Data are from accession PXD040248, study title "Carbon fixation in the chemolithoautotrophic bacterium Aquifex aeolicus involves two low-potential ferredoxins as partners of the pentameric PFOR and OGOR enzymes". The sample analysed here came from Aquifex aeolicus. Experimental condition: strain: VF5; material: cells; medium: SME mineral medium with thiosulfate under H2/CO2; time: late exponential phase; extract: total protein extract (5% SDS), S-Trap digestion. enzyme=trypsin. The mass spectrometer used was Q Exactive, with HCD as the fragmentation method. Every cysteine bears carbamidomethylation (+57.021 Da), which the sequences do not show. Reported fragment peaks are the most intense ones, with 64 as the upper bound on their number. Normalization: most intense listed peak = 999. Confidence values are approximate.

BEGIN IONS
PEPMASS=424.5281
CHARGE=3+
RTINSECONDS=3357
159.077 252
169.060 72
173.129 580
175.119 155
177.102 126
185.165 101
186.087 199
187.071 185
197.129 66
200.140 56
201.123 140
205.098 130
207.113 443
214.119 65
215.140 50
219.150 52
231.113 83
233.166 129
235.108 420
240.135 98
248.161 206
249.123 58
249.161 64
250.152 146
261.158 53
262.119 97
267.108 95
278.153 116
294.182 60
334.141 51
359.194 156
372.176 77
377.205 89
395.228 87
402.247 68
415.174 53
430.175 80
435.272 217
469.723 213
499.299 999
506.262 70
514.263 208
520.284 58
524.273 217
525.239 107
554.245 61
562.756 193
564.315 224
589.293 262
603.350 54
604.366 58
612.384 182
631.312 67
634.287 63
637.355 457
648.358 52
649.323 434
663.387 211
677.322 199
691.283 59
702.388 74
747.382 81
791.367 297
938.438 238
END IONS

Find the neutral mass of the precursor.
Evaluating 3 × (m/z − 1.00728) gives 1270.562 Da.

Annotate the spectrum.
{"a2": 177.102, "b2": 205.098, "y2": 248.161, "y4-NH3++": 249.123, "b3": 334.141, "y3-H2O": 359.194, "y3": 377.205, "internal NYH": 415.174, "internal YHE": 430.175, "y7++": 469.723, "y4": 514.263, "y8-H2O++": 525.239, "y9-NH3++": 554.245, "y9++": 562.756, "y5": 677.322, "y6": 791.367, "y7": 938.438}

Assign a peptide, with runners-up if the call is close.
FGEFNYHETK [99%]

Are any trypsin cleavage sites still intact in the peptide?
None present.